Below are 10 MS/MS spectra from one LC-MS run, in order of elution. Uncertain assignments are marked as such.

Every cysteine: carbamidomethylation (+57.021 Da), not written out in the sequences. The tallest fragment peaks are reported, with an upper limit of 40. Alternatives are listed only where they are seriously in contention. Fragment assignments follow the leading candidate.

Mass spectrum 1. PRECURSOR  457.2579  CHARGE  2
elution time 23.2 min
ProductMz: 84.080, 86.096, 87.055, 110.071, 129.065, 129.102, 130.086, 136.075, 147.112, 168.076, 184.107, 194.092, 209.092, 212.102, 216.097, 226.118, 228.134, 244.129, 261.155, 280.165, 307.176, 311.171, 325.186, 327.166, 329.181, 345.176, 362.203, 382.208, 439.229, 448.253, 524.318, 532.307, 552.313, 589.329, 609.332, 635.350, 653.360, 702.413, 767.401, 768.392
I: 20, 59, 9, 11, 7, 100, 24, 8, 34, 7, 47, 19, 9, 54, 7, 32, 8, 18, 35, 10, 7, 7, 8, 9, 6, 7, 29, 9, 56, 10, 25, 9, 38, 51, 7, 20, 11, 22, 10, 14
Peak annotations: y1 147.112, y2 261.155, y3 362.203, y5 532.307, y6 589.329, y7 702.413, b2 212.102, b3 325.186, b4 382.208, b5 439.229, b6 552.313, b7 653.360, b8 767.401, y1-H2O 129.102, y1-NH3 130.086, y2-NH3 244.129, y3-NH3 345.176, b2-H2O 194.092, b3-H2O 307.176, b7-H2O 635.350, a2 184.107, a6 524.318, precursor-H2O++ 448.253, internal TN 216.097, internal IGG 228.134, internal T(-18.01)IGG 311.171, internal ITN 329.181, K-NH3 immonium 84.080, L/I immonium 86.096, N immonium 87.055
Candidate: QT(-18.01)IGGITNK
Est. probability: 0.90
Also possible: none
Elemental formula: C39H68N12O13 | Neutral mass: 912.501 Da

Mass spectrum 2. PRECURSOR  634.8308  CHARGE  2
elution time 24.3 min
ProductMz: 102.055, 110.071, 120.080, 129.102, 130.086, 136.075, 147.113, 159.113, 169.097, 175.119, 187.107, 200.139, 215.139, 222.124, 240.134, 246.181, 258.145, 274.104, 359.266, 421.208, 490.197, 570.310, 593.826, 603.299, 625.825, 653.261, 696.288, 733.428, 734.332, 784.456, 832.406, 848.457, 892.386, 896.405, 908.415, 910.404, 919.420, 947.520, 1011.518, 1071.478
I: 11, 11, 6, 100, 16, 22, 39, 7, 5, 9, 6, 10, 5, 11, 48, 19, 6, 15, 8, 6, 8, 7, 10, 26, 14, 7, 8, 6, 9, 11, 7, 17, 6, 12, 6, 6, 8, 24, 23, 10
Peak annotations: y1 147.113, y2 246.181, y3 359.266, y6 733.428, y7 848.457, y8 1011.518, y9++ 570.310, b2 258.145, b3 421.208, b7 910.404, y1-H2O 129.102, y1-NH3 130.086, y7-CH4SO 784.456, y8-CH4SO 947.520, b2-H2O 240.134, b7-H2O 892.386, a1 102.055, precursor-H2O++ 625.825, internal DQM(+15.99)V 490.197, Y immonium 136.075
Candidate: EKYDQM(+15.99)VIVK
Est. probability: 0.99
Also possible: none
Elemental formula: C56H93N13O18S | Neutral mass: 1267.647 Da | Termini: one end was not made by the enzyme

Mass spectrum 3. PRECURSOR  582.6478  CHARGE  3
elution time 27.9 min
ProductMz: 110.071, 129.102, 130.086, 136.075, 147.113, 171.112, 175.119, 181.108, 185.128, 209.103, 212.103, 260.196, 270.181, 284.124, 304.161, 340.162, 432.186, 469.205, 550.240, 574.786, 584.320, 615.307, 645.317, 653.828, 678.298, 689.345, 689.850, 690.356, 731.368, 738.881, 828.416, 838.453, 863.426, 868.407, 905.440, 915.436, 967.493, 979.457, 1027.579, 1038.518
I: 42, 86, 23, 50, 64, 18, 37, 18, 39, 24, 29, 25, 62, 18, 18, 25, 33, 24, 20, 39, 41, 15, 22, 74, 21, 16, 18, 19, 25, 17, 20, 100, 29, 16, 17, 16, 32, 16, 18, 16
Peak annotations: y1 175.119, y7 838.453, y8 967.493, y11++ 653.828, y12++ 689.345, y13++ 738.881, b3 270.181, y11-NH3++ 645.317, a2 129.102, internal PNQ 340.162, internal PNQE 469.205, H immonium 110.071, y12++ M+1 689.850, y12++ M+2 690.356
Candidate: VGIVAPNQEPTNHTLR
Est. probability: 0.90
Also possible: none
Elemental formula: C75H124N24O24 | Neutral mass: 1744.922 Da | Termini: one end was not made by the enzyme

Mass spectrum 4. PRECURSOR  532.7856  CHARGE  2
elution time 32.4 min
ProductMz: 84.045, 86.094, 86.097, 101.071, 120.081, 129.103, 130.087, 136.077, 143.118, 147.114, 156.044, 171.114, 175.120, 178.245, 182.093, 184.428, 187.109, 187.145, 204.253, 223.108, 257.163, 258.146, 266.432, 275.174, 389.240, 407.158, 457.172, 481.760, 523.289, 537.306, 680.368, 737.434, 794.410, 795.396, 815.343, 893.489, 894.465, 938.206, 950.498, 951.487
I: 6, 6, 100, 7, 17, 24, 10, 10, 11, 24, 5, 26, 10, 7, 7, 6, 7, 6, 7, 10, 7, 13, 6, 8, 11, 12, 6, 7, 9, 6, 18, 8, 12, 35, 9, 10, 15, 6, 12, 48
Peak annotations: y1 147.114, y2 275.174, y5 680.368, y6 795.396, y7 894.465, y8 951.487, b2 171.114, y1-H2O 129.103, y1-NH3 130.087, y2-H2O 257.163, y2-NH3 258.146, a2 143.118, Q-NH3 immonium 84.045, L/I immonium 86.097, Q immonium 101.071, Y immonium 136.077
Candidate: LGVDYQ(+0.98)LQK
Est. probability: 0.75
Also possible: another sequence or form (0.25)
Neutral mass: 1063.557 Da

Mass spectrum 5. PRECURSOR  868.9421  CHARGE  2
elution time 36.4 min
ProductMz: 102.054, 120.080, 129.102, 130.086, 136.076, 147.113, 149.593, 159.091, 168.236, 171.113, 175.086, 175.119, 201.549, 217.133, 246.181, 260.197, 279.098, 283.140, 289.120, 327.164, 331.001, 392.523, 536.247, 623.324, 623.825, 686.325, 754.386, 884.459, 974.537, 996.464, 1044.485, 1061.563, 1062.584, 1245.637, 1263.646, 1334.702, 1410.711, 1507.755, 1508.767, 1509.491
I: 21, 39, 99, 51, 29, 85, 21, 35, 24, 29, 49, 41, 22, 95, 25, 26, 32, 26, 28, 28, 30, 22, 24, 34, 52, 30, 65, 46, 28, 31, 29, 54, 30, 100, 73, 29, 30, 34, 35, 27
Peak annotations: y1 147.113, y2 246.181, y8 974.537, y9 1061.563, y10 1263.646, y11 1410.711, y12 1507.755, y12++ 754.386, b4 327.164, y1-H2O 129.102, y1-NH3 130.086, y10-H2O 1245.637, y10-H2O++ 623.324, y10-NH3++ 623.825, F immonium 120.080, W immonium 159.091, y12 M+1 1508.767
Candidate: GATPFW(+15.99)STGDRIWVK
Est. probability: 0.90
Also possible: none
Elemental formula: C81H117N21O22 | Neutral mass: 1735.870 Da

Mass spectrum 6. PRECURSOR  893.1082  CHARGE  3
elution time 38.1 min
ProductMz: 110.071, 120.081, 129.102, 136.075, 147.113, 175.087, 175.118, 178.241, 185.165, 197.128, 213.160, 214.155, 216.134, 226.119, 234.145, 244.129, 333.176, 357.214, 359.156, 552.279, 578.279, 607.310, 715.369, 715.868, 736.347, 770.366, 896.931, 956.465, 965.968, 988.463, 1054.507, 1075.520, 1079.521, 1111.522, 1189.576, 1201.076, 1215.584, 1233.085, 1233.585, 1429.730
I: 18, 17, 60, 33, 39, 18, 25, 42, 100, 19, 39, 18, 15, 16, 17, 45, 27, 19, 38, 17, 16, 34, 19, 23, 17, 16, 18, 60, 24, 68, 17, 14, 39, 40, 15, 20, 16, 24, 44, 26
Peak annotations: y1 147.113, y3 333.176, y6 578.279, y8 736.347, y11 1075.520, y14 1429.730, y14++ 715.369, y20++ 1111.522, y22++ 1189.576, y23++ 1233.085, b2 213.160, b4 357.214, y1-H2O 129.102, y12-H2O++ 607.310, y18-H2O++ 988.463, a2 185.165, internal VSG-H2O 226.119, internal VSG 244.129, internal SGVD 359.156, y14++ M+1 715.868, y23++ M+1 1233.585
Candidate: LVSGVDIWM(+31.99)NTPTRPLEASGTSGEK
Est. probability: 0.20
Also possible: LVSGVDIW(+31.99)MNTPTRPLEASGTSGEK (0.15); another sequence or form (0.65)
The site of the modification is ambiguous.
Neutral mass: 2676.303 Da

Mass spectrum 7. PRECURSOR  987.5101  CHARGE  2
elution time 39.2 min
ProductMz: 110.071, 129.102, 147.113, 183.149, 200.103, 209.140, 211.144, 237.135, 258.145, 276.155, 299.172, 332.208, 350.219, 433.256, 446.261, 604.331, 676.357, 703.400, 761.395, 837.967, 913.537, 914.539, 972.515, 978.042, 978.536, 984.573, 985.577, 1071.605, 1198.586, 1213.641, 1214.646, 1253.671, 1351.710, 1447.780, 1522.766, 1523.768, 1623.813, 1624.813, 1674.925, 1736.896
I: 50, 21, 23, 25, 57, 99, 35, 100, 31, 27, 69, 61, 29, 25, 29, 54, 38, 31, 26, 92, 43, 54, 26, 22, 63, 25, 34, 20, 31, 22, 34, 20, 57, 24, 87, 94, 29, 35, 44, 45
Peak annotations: y11 1198.586, y14 1522.766, y15 1623.813, y16 1736.896, b2 237.135, b3 350.219, b3-H2O 332.208, b4-H2O 433.256, b11-H2O++ 604.331, a2 209.140, H immonium 110.071, y14 M+1 1523.768, y15 M+1 1624.813
Candidate: HVITPQVSLSYSPNFGAR selected as M+1
Est. probability: 0.90
Also possible: none
Elemental formula: C89H137N25O26 | Neutral mass: 1973.006 Da (M+1 peak)

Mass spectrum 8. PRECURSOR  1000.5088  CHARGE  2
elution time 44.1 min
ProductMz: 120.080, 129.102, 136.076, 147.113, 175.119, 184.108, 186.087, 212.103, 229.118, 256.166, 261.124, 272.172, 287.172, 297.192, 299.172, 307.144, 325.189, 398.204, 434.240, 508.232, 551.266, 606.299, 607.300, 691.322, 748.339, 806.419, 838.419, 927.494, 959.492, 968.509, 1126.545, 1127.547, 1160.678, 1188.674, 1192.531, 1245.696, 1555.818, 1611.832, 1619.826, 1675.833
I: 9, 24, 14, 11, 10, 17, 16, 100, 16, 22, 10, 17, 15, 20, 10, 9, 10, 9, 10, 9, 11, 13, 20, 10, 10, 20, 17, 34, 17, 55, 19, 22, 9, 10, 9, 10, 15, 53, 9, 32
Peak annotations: y1 147.113, y15 1675.833, y15++ 838.419, b2 212.103, b3 325.189, b11 1188.674, b12 1245.696, y1-H2O 129.102, y3-CH4SO 287.172, y4-CH4SO 434.240, y6-CH4SO 691.322, y15-CH4SO 1611.832, y15-CH4SO++ 806.419, a2 184.108, a3 297.192, a11 1160.678, precursor-CH4SO++ 968.509, F immonium 120.080
Candidate: (+26.02)-NAIPALREPSLGPCFGM(+15.99)K
Est. probability: 0.30
Also possible: another sequence or form (0.70)
Neutral mass: 1999.003 Da

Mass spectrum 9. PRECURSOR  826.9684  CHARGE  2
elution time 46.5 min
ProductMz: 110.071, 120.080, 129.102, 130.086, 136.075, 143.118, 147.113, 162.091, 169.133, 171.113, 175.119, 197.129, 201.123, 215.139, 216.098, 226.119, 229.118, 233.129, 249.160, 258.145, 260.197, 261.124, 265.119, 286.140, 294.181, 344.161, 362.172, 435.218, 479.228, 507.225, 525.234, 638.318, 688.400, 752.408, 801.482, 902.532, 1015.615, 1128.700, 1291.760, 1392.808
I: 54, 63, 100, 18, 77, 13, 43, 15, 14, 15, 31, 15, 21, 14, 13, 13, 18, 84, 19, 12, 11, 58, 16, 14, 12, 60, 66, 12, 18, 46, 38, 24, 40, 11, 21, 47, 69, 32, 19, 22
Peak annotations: y1 147.113, y2 260.197, y6 688.400, y7 801.482, y8 902.532, y9 1015.615, y10 1128.700, y11 1291.760, y12 1392.808, b2 261.124, b3 362.172, b4 525.234, b5 638.318, y1-H2O 129.102, y1-NH3 130.086, b3-H2O 344.161, b4-H2O 507.225, a2 233.129, internal LG-CO 143.118, internal LG 171.113, internal LT-H2O 197.129, internal LT 215.139, internal KE 258.145, internal YT 265.119, Y immonium 136.075
Candidate: (+26.02)-AYTYILTLGKENLK
Est. probability: 0.85
Also possible: another sequence or form (0.15)
Neutral mass: 1651.922 Da

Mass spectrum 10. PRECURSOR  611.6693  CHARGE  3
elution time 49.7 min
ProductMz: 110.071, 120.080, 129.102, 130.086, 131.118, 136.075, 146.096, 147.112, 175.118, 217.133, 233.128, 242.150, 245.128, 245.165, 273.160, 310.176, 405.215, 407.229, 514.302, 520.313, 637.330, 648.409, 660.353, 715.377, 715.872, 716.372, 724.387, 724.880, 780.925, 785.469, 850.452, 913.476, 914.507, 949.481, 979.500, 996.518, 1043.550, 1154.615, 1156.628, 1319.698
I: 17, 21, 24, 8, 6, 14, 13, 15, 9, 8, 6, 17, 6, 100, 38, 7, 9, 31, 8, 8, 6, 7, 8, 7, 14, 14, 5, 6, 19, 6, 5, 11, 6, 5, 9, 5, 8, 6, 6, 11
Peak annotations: y1 147.112, y2 310.176, y3 407.229, y4 520.313, y5 648.409, y6 785.469, y7 914.507, y8 1043.550, y9 1156.628, y10 1319.698, y10++ 660.353, y11++ 724.387, y12++ 780.925, b2 273.160, b4 514.302, y1-H2O 129.102, y1-NH3 130.086, y11-H2O++ 715.377, y11-NH3++ 715.872, a1 146.096, a2 245.165, internal IQ 242.150, internal IQY 405.215, H immonium 110.071, F immonium 120.080, Y immonium 136.075, y11-NH3++ M+1 716.372
Candidate: (+26.02)-FVIQYLEEHKLPYK
Est. probability: 0.80
Also possible: another sequence or form (0.20)
Neutral mass: 1831.986 Da

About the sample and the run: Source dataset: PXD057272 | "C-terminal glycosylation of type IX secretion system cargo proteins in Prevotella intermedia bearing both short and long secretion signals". The sample comes from Prevotella intermedia ATCC 25611 = DSM 20706. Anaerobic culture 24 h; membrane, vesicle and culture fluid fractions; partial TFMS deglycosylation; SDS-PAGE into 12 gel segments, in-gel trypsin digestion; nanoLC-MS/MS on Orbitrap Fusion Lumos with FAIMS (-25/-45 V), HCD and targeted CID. Sample conditions: strain: ATCC 25611; medium: brain-heart infusion and tryptic soy broth with hemin, vitamin K and cysteine; time: 24 h growth. Enzymatic digestion was performed using trypsin. Which instrument? Orbitrap Fusion Lumos.